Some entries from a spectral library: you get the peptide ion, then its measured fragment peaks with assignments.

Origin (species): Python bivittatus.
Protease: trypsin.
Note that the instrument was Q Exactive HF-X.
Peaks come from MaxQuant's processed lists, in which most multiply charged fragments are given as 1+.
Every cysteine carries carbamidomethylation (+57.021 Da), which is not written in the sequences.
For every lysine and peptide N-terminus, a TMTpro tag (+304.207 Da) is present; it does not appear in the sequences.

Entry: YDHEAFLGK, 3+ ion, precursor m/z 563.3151
110.072 72 imm(H)
120.081 19 imm(F)
136.076 2 imm(Y)
159.092 1
173.092 1 EA-CO internal
175.119 4
179.170 2
191.118 2 AF-CO internal
198.076 1
201.087 2 EA internal
219.113 1 AF internal
225.098 2 DH-CO internal
230.170 6
232.177 2
233.165 2
233.180 6
236.067 2
253.093 2 DH internal
267.108 2 HE internal
305.214 8 cleaved tag
320.135 2 HEA-H2O internal
323.225 11
337.682 2
338.146 1 HEA internal
347.204 1
364.251 1
388.289 3
418.299 2
424.705 2
451.320 14 y(1)
457.252 15
468.278 5 b(1)
485.305 3
507.339 1
508.342 56 y(2)
522.357 2
582.302 2
583.305 69 b(2)
617.010 1
621.426 25 y(3)
676.374 3
692.368 27 a(3)
702.352 5 b(3)-H2O
720.363 87 b(3)
760.308 1
768.494 12 y(4)
803.403 2
821.411 24 a(4)
831.395 6 b(4)-H2O
839.531 9 y(5)
849.406 100 b(4)
874.438 2
874.576 3
892.447 4 a(5)
896.533 1
902.432 5 b(5)-H2O
920.443 65 b(5)
1021.508 2
1039.516 6 a(6)
1067.510 6 b(6)
1067.635 2
1107.738 3
1590.928 2
1718.968 1
Confidence: 99%

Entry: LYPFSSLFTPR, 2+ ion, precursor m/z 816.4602
110.072 5
112.087 1 imm(R-NH3)
120.081 7 imm(F)
140.082 1
158.092 1 y(1)-NH3
175.119 3 y(1)
230.170 7
233.180 2
255.145 8 y(2)-NH3
272.172 7 y(2)
304.230 2
305.214 10 cleaved tag
323.225 2
332.161 1 PFS internal
356.192 2 y(3)-NH3
373.219 2 y(3)
390.303 11 a(1)
401.182 1
413.245 2
418.298 28 b(1)
451.320 5
467.251 2
514.266 2
520.288 2 y(4)
532.277 1 PFSSL internal
553.367 5 a(2)
581.362 19 b(2)
667.395 2
677.333 1
678.414 4 b(3)
720.404 2 y(6)
796.437 3
807.441 3 y(7)
807.901 2
824.406 2
825.483 2 b(4)
933.495 2
954.503 2 y(8)
963.526 2
981.536 4 b(6)-H2O
982.474 2
999.547 5 b(6)
1007.531 3
1034.532 1 y(9)-NH3
1051.557 28 y(9)
1112.631 2 b(7)
1170.594 2
1196.606 2 y(10)-H2O
1214.620 22 y(10)
1259.699 2 b(8)
1327.703 4
1399.739 3
1402.751 5
1427.750 8
1431.763 9
1453.756 6
1458.773 10
1470.773 50
1474.721 2
1475.790 100
1500.777 9
1587.883 5
1631.910 67 p
1846.868 5
Confidence: 99%